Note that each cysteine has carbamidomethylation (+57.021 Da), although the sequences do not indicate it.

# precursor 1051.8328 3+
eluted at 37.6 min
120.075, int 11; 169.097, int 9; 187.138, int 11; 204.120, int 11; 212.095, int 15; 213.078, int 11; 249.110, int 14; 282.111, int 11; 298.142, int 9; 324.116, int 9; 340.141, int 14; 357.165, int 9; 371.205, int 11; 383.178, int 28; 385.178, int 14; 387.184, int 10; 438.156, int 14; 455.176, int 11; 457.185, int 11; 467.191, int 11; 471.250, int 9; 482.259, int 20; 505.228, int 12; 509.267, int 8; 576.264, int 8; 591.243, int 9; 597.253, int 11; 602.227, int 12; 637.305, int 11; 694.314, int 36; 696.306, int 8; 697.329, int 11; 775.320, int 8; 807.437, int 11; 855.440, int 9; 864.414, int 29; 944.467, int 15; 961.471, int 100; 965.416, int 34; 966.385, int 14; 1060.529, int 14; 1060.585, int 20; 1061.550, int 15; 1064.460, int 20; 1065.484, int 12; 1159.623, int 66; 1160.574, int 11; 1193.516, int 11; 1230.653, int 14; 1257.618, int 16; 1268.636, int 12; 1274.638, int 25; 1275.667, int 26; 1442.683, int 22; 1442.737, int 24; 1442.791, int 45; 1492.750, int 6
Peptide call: NPENYFAEVEQAAFTPAN[+0.9840]VVPGIGYSPDR (confidence 90%)
Formula: C142H205N35O47 | Calculated monoisotopic mass: 3152.4727 Da | Precursor mass error: +1.2 ppm | Intensity explained: 46% | Bond coverage: 12 of 28 | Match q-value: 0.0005 | Organism: Helicobacter pylori | Observed mass: 3152.477 Da | Order taken from the database: N1-Y5, F6-E8, Q11-T15, P16-A17, G22-I23, Y25-R29
Assigned peaks:
169.097 internal-PA
324.116 b3-NH3
438.156 b4-NH3
482.259 internal-PAN[+0.9840]VV
637.305 y5
694.314 y6
864.414 y8
961.471 y9
965.416 b8
1060.529 y10
1064.460 b9
1159.623 y11
1193.516 b10
1257.618 y12-NH3
1268.636 y24^2
1274.638 y12
1442.737 y14

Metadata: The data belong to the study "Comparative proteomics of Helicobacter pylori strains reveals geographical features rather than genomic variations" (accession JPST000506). The protease here was trypsin.